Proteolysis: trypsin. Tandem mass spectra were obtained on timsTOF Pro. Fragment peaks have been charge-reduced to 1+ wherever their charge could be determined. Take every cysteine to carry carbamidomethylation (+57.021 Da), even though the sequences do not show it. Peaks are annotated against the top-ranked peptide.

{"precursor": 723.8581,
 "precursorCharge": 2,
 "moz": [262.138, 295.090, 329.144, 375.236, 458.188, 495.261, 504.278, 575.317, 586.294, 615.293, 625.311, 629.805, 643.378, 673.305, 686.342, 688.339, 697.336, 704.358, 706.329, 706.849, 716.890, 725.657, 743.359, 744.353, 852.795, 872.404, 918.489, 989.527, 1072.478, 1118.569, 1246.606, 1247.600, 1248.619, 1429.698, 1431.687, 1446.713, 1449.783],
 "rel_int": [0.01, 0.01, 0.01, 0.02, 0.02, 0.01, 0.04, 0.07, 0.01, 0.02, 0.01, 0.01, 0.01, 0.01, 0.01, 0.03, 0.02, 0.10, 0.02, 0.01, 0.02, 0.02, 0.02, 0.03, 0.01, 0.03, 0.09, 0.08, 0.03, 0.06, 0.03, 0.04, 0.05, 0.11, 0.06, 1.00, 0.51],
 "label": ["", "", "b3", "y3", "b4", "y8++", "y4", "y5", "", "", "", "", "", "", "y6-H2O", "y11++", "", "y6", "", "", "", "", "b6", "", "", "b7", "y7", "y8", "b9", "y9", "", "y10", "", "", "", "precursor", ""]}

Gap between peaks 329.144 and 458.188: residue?
For a gap of 129.044, the match is glutamate (E), with residue mass 129.043.

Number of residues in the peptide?
12 residues long.

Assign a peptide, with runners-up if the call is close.
1. AQEEAK(+86.04)EAELSR - 90%

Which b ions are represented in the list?
b3, b4, b6, b7 and b9.